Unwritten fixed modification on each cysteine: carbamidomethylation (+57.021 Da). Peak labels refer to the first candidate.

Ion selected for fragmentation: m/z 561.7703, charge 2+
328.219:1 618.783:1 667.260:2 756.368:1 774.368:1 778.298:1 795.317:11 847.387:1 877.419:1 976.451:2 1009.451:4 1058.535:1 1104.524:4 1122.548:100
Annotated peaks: 667.260: y5 | 795.317: y6 +Q | 1009.451: y7 +K(+86.04) | 847.387: b6 | 778.298: y6-NH3
Potential peptides: {"LK(+86.04)QM(+15.99)EDEK": "40%"}

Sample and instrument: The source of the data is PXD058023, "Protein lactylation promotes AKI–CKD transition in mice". The sample comes from Mus musculus. Experimental condition: material: kidney. Protein cleavage by trypsin. Run on timsTOF Pro. Where isotope peaks gave a fragment's charge, it was converted to its singly charged m/z.